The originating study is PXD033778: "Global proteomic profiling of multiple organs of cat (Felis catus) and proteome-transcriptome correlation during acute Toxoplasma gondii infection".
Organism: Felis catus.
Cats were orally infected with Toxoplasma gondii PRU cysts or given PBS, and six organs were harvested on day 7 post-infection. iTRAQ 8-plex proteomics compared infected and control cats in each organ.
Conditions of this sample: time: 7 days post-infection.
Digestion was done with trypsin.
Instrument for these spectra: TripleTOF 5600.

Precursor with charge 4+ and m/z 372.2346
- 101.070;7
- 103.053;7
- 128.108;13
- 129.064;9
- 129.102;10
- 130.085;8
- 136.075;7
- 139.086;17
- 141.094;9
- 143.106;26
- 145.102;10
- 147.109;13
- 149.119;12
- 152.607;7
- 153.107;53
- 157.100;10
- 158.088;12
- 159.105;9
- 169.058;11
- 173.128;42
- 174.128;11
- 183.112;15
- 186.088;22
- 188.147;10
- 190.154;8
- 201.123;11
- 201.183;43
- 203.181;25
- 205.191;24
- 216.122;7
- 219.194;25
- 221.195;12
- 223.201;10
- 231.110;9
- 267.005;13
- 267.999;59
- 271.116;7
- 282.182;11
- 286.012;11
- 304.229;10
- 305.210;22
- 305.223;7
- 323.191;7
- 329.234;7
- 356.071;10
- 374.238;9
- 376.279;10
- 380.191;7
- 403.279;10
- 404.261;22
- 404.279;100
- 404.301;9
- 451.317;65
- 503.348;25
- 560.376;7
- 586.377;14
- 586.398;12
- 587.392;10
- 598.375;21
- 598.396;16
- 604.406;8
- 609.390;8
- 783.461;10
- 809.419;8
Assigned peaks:
| m/z | ion |
|---|---|
| 451.317 | y1 +K(itraq8) |
| 783.461 | y4 +GQF |
| 404.279 | b1 +(itraq8)-V |
| 503.348 | b2 +V |
| 604.406 | b3 +T |
| 586.377 | b3-H2O |
| 376.279 | a1 |
| 101.070 | Q immonium |
| 305.210 | whole tag |
Plausible peptides:
* (itraq8)-VVTVGQFK(itraq8) (high)
Chemical formula: C55[13C]14H116N16[15N]2O17
Error: -5.6 ppm
Intensity explained: 25%
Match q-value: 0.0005
From protein: Vacuolar protein sorting-associated protein 29 (VPS29, A0ABI8AEP5)
Residues: 99-106
Organism: Felis catus
Order not shown by the fragments: G5-F7